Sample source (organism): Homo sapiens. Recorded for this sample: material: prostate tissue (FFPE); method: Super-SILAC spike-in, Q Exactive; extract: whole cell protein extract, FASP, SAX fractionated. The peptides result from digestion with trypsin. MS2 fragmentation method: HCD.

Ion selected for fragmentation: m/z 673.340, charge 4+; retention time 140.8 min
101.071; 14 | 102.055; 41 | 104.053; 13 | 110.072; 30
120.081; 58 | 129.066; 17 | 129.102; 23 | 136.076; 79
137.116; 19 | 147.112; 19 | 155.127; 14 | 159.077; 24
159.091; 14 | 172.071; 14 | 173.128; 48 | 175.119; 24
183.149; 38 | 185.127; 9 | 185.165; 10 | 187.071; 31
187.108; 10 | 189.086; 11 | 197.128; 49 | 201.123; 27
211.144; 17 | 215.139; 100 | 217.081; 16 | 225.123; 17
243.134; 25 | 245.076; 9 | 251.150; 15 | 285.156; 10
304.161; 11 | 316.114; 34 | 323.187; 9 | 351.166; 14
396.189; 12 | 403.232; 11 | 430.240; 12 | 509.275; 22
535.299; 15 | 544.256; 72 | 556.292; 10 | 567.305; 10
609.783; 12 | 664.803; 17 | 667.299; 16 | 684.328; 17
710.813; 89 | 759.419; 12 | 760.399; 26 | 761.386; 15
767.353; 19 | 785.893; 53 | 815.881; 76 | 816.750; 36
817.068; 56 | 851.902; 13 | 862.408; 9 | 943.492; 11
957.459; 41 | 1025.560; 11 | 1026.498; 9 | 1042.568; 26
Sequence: EIGNLLHPSVPISN(+0.98)DEDVDNKVER, probability 98%
Explained intensity: 63%
Protein: Serine--tRNA ligase, cytoplasmic (SARS1, P49591)
Species: Homo sapiens
Residues whose order the peaks leave open: E1-I2, G3-L6, P8-V10, D15-D17, N20-K21
Assigned peaks: a(2) (215.139); y(12)++ (710.813); y(14)++ (815.881); y(14)+++ (544.256); b(15)-NH3++ (785.893); internal-VP (197.128); internal-IS-CO (173.128); y(17)++ (957.459); a(1) (102.055); internal-PI-CO (183.149); immonium H (110.072); internal-IS (201.123); b(10)-H2O (1042.568); y(6) (760.399); b(2) (243.134); y(1) (175.119); b(5)-H2O (509.275); y(13)++ (767.353); y(18)+++ (684.328); internal-PI (211.144); b(2)-H2O (225.123); internal-DE-CO (217.081); y(11)++ (667.299); internal-LH (251.150); internal-GN (172.071); y(7)++ (430.240); b(4)-H2O (396.189); y(10)++ (609.783); b(7)-H2O (759.419); y(2) (304.161); y(3) (403.232); b(9)-H2O (943.492); internal-SV (187.108); internal-IGN (285.156); y(5)++ (323.187); internal-DE (245.076)